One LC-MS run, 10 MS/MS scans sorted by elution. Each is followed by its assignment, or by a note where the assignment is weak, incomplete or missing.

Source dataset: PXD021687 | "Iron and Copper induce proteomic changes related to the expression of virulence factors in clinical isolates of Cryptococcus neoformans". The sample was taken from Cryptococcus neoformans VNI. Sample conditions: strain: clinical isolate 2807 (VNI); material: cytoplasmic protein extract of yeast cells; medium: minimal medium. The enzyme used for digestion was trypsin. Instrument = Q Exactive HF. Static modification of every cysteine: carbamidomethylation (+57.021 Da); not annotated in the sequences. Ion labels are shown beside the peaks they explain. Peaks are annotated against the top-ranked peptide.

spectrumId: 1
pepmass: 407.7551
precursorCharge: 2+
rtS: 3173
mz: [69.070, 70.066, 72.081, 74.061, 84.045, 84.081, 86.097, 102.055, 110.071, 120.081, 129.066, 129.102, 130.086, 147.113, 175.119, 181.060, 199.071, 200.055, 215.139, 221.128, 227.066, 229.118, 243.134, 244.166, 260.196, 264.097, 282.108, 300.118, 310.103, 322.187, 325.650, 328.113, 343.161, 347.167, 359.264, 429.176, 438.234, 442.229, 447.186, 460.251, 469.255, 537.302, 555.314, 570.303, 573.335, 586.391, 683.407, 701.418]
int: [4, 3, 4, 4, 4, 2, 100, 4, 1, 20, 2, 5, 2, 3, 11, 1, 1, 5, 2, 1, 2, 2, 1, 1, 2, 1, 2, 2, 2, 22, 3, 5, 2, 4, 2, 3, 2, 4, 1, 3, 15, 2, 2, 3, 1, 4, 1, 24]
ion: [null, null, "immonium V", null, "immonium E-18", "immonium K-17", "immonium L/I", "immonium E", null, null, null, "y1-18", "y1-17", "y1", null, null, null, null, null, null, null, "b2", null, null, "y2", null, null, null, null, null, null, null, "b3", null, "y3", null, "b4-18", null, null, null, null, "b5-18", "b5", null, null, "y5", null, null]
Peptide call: VENLVIK, probability 45%

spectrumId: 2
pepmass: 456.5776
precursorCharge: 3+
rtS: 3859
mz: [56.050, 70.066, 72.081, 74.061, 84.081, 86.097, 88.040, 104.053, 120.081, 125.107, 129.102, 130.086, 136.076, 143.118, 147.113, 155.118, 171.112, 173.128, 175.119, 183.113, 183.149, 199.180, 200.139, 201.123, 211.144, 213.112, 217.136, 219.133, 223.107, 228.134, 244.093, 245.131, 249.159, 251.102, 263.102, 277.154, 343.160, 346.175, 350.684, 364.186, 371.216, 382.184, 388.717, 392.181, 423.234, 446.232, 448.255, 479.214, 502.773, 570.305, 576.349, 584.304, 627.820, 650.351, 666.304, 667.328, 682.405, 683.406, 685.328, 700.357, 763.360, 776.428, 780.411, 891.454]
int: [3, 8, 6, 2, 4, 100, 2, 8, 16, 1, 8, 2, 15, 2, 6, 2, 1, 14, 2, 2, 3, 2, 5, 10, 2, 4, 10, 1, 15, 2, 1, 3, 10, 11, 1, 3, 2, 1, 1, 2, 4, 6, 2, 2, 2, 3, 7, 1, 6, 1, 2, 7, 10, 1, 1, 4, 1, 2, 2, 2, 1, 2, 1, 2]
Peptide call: unknown

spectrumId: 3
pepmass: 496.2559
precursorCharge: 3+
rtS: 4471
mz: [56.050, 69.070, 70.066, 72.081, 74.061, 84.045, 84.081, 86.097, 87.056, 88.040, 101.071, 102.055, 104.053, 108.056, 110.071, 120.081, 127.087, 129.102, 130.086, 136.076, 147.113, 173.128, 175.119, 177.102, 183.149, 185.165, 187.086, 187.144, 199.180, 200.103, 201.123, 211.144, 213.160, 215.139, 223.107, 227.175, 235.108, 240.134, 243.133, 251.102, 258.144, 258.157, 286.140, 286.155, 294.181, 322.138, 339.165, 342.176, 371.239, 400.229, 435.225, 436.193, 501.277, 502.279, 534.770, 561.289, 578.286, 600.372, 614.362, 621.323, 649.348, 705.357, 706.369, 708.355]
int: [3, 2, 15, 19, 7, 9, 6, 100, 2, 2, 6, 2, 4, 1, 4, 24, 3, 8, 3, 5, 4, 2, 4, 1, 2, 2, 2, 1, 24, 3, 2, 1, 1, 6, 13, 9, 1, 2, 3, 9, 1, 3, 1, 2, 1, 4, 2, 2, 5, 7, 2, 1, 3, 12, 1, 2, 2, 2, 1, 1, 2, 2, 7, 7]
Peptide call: no confident match

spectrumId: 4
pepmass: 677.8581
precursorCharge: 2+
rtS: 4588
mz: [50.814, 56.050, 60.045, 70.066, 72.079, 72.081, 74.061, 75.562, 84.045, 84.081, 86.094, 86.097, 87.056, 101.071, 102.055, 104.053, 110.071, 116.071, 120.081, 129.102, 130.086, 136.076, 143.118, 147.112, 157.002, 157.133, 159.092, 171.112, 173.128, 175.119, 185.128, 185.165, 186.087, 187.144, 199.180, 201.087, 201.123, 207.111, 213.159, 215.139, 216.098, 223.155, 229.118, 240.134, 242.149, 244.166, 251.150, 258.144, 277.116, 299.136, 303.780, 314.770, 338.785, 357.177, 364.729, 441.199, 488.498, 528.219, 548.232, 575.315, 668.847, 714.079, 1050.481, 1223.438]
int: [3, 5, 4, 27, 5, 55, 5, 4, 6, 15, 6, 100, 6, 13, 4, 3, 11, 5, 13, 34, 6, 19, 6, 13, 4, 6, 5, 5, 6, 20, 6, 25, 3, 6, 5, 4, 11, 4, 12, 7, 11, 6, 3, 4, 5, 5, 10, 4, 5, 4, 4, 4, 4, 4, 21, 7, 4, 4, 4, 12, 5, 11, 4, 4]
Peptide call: no peptide assigned

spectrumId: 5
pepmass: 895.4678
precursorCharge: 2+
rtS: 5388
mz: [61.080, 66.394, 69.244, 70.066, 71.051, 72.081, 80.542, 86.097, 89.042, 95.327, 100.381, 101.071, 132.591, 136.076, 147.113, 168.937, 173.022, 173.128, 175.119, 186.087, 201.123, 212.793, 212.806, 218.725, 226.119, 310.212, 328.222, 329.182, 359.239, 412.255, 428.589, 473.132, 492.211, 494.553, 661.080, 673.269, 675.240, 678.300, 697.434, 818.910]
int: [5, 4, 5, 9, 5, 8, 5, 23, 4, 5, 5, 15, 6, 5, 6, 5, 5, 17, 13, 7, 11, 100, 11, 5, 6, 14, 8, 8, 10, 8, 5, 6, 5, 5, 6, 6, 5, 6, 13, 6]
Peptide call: no confident match

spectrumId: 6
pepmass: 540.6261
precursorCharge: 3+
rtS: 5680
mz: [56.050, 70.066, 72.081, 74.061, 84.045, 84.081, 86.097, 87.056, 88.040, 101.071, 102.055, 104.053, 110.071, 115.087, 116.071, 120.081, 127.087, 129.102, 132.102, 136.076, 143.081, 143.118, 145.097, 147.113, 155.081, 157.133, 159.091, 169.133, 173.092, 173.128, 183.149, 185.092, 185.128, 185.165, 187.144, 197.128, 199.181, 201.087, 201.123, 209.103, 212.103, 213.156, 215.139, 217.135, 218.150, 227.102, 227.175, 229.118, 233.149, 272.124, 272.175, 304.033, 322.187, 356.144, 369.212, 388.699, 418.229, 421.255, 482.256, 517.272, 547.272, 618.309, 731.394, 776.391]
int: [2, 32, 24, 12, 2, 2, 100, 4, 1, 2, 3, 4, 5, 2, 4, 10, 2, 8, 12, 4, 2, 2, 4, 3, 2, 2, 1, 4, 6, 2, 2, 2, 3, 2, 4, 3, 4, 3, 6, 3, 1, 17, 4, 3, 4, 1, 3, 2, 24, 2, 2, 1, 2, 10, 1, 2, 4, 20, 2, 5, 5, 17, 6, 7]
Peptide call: no confident match

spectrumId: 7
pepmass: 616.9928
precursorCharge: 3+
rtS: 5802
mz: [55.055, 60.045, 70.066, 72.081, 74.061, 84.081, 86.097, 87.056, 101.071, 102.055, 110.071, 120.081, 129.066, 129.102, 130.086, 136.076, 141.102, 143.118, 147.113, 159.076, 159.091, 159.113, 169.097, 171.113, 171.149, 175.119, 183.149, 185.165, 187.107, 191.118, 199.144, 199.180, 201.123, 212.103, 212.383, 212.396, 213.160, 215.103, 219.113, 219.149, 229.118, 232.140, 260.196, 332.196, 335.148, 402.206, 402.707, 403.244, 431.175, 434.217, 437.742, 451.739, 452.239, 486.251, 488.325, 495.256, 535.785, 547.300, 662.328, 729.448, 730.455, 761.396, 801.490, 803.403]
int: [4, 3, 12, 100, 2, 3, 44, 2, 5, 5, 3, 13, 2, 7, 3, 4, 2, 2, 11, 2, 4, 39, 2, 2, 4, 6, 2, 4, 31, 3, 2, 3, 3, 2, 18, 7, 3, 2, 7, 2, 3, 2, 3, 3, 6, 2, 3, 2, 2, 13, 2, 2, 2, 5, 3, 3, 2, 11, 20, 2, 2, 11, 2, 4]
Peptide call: unidentified

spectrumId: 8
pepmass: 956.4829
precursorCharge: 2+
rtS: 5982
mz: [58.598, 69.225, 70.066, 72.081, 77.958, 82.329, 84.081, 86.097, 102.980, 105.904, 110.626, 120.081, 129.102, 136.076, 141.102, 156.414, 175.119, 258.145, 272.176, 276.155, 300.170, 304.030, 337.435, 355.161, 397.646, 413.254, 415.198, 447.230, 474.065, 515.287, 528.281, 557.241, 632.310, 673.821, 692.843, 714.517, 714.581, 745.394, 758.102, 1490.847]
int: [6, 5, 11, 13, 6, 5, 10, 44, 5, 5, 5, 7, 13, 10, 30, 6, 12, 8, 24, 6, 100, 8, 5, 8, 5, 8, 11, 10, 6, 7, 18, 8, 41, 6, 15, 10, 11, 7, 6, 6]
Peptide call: not identified

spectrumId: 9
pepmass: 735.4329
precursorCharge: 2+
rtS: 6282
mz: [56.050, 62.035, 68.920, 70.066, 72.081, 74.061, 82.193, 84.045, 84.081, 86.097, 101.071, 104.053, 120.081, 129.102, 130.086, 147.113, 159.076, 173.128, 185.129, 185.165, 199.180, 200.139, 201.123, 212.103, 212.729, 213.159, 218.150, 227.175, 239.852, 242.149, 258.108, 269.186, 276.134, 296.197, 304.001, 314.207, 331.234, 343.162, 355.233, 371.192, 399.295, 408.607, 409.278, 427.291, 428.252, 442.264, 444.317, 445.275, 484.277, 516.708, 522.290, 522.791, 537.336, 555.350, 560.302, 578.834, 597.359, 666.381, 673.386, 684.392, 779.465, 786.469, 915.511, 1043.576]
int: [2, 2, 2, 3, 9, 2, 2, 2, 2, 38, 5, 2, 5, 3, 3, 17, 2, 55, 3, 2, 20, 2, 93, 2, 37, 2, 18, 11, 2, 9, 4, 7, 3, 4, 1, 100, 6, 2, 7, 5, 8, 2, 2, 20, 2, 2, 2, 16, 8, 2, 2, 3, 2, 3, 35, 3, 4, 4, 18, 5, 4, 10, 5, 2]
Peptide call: none found

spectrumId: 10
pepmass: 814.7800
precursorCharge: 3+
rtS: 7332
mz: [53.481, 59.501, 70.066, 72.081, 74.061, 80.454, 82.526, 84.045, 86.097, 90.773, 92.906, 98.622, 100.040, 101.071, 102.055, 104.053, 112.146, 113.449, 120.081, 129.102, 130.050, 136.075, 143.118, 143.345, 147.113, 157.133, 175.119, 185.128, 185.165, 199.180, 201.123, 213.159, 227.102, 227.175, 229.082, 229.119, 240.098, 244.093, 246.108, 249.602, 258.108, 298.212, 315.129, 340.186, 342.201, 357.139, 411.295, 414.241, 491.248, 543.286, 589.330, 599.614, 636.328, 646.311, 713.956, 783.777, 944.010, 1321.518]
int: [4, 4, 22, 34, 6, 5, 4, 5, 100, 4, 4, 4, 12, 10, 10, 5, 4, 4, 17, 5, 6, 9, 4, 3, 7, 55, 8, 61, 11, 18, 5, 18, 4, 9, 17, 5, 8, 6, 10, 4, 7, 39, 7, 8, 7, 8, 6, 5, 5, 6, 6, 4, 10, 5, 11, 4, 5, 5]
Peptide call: no confident match